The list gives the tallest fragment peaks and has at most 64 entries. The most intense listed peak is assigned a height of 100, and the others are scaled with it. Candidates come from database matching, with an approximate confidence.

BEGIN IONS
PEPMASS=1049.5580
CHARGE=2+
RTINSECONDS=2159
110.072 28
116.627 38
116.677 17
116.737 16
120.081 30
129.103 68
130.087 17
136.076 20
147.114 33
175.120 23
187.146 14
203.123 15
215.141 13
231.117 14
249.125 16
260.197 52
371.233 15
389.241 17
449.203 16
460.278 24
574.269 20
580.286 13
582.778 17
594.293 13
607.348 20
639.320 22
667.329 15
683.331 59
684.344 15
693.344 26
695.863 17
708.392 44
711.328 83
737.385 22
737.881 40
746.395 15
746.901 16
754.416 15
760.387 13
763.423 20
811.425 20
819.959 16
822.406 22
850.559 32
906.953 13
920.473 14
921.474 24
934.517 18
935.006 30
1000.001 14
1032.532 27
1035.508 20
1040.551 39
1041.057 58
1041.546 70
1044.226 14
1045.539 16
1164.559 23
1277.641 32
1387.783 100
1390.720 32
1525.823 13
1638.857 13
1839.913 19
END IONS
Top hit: MVSAANHPNIELITFAEIK
Certainty: high
PTMs: none
Matched intensity: 67%
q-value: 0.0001
Protein: H(2)/formate:CoB-CoM heterodisulfide,ferredoxin reductase subunit A (hdrA, Q6LWL2)
Position in protein: 203-221
Peaks accounted for: y1 147.114, y2 260.197, y3 389.241, y4 460.278, y5 607.348, y6 708.392, y12 1387.783, y14++ 819.959, b2 231.117, b6 574.269, b7 711.328, b10 1035.508, b11 1164.559, b11++ 582.778, b12 1277.641, b12++ 639.320, b13 1390.720, b13++ 695.863, b14++ 746.395, b15 1638.857, y1-H2O 129.103, y1-NH3 130.087, y3-H2O 371.233, y13-NH3++ 754.416, y14-NH3++ 811.425, b14-H2O++ 737.385, b14-NH3++ 737.881, a2 203.123, a7 683.331, precursor-H2O++ 1040.551, precursor-NH3++ 1041.057, internal-IT-CO 187.146, internal-IT 215.141, internal-TF 249.125, internal-TFAE 449.203, imm. H 110.072, imm. F 120.081, b14++ 13C 746.901

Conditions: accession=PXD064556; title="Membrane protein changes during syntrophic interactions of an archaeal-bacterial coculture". The study covers Nitratidesulfovibrio vulgaris str. Hildenborough and Methanococcus maripaludis S2. Experimental condition: treatment: monoculture; material: whole cells; medium: CCMA medium, anaerobic, 37 °C; time: stationary phase. Digestion was done with trypsin. Acquired on Orbitrap Exploris 480 with HCD.